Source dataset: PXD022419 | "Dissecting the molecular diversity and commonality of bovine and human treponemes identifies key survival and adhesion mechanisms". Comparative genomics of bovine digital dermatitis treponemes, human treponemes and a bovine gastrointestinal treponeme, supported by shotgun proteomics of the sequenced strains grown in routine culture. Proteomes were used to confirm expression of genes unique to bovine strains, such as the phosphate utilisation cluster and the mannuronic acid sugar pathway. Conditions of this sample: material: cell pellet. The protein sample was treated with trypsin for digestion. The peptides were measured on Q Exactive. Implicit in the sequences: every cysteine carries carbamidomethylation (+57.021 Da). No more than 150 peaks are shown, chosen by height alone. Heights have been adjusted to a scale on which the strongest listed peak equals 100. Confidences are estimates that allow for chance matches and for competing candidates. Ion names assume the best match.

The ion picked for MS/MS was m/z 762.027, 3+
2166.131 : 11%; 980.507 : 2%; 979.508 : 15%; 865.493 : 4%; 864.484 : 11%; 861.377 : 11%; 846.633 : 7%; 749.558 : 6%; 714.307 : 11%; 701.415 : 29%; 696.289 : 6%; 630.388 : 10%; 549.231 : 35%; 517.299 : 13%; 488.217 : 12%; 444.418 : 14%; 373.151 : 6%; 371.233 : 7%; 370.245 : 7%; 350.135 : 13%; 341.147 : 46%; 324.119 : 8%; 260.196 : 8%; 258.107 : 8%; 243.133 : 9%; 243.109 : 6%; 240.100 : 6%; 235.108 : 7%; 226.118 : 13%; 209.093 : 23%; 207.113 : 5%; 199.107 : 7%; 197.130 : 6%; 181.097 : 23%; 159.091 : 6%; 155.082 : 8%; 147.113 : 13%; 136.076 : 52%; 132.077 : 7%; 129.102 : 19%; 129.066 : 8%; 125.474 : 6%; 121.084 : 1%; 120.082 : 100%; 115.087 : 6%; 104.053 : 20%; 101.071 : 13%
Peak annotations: y1 +K (147.113), y2 +I (260.196), y4 +EQ (517.299), y5 +I (630.388), y6 +A (701.415), y7 +Y (864.484), y8 +D (979.508), b6 (714.307), b7 +F (861.377), y1-H2O (129.102), y3-H2O (370.245), y3-NH3 (371.233), b2-H2O (209.093), b5-H2O (549.231), b6-H2O (696.289), a2 (199.107), int(YA-CO) (207.113), int(PQ) (226.118), int(YA) (235.108), int(NQ) (243.109), int(IE) (243.133), int(EQ) (258.107), int(PQD) (341.147), int(DYA) (350.135), imm Q (101.071), imm M (104.053), imm F (120.082), imm Y (136.076), imm F isotope (121.084), y7 isotope (865.493), y8 isotope (980.507)
Candidates:
1. EPPQDFFNQAMDYAIEQIK: almost certain, 99%
Modified residues: none; Elemental formula: C103H150N24O33S; Residues the ladder does not order: E1-F6, N8-M11, E16-Q17